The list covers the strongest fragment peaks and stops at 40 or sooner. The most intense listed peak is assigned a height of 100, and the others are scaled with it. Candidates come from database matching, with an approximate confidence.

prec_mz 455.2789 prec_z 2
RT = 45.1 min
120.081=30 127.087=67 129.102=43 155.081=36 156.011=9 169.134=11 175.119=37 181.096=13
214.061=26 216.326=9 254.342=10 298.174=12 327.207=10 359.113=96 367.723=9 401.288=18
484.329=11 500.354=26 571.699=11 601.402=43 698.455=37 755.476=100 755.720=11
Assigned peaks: 175.119 is y1 +R; 401.288 is y3 +LL; 500.354 is y4 +V; 601.402 is y5 +T; 698.455 is y6 +P; 755.476 is y7 +G; 155.081 is b2 +GP; 127.087 is a2; 298.174 is int(PTV)
Top hit: GPGPTVLLR
Confidence: 99%
Calculated monoisotopic mass: 908.5444 Da
Mass error: -1.2 ppm
Observed mass: 908.543 Da
Cleavage: one end was not made by the enzyme

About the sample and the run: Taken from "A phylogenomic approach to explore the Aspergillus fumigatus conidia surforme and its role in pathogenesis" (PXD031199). The sample: material: conidial surface peptides (trypsin shaving); medium: potato dextrose agar. Digestion enzyme: trypsin. MS/MS acquired on Q Exactive HF.